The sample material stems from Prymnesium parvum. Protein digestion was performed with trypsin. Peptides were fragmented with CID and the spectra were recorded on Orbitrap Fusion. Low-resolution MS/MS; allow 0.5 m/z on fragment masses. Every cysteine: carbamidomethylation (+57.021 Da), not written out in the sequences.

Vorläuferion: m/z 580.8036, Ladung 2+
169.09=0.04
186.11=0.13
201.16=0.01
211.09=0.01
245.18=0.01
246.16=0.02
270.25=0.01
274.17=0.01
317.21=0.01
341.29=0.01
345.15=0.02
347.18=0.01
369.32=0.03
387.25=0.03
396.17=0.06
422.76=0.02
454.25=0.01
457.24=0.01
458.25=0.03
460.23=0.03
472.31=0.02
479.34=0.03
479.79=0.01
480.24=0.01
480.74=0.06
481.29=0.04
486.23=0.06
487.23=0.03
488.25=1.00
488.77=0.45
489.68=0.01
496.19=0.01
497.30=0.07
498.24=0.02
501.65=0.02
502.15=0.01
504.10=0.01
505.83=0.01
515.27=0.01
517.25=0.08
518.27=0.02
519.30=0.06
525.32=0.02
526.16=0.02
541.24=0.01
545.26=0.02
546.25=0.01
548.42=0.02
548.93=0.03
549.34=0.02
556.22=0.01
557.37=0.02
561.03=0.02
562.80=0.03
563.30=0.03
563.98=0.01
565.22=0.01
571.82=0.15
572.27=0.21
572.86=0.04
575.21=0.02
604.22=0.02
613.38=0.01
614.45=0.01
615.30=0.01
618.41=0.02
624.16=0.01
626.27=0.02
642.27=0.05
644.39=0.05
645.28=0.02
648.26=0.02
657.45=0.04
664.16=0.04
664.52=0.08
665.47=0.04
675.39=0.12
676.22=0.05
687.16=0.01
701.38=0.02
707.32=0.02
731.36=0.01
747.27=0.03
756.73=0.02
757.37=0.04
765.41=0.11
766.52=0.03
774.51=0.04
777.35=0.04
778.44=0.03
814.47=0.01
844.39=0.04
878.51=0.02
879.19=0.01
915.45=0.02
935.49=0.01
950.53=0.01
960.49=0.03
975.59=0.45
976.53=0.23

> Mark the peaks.
y2 +AR 246.16, y4 +DV 460.23, y5 +G 517.25, y7 +TF 765.41, y8 +L 878.51, y9 +P 975.59, y9^2 488.25, b2 +GQ 186.11, b4 +PL 396.17, b5 +T 497.30, b6 +F 644.39, b2-NH3 169.09, b6-H2O 626.27, p-H2O^2 571.82, b5+i 498.24, y5+i 518.27, b6+i 645.28, y7+i 766.52, y9+i 976.53

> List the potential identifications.
GQPLTFGDVAR
Match confidence: firm

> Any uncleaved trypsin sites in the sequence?
The peptide contains none.

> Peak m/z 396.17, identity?
It is b4 at m/z 396.17: the first 4 residues (GQPL), charge 1+.